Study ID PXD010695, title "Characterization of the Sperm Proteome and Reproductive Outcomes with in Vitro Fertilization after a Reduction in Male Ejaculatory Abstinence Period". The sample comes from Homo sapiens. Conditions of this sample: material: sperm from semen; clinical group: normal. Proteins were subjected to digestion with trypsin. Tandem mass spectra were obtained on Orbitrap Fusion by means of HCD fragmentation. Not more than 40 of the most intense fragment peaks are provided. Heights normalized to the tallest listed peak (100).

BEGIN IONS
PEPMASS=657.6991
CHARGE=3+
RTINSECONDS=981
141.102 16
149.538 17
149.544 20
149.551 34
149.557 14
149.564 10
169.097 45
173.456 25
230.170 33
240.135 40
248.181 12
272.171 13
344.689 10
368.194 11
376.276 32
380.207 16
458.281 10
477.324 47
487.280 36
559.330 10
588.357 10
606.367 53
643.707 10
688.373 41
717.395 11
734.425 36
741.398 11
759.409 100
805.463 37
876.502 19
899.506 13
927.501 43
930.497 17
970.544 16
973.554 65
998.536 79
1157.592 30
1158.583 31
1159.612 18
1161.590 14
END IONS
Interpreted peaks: y1 at 376.276, y2 at 477.324, y3 at 606.367, y4 at 734.425, y5 at 805.463, y6 at 876.502, y7 at 973.554, y7^2 at 487.280, b1 at 458.281, b2 at 559.330, b3 at 688.373, b3^2 at 344.689, b4 at 759.409, b4^2 at 380.207, b6 at 927.501, b7 at 998.536, y3-H2O at 588.357, y4-NH3 at 717.395, b4-H2O at 741.398, a6 at 899.506, a7 at 970.544, int. AP-CO at 141.102, int. AP at 169.097, int. APA at 240.135, int. PAAQ at 368.194, intact tag at 230.170
Sequence: (tmt)-K(succ)TEAPAAPAAQETK(tmt) (prob. 90%)
Modifications: a TMT 6/10/11-plex tag on the N-terminus, succinylation on K1 and a TMT 6/10/11-plex tag on K14 | Molecular formula: C80[13C]8H145N19[15N]2O29 | Calculated monoisotopic mass: 1970.0726 Da | Mass error: +1.4 ppm | Observed mass: 1970.075 Da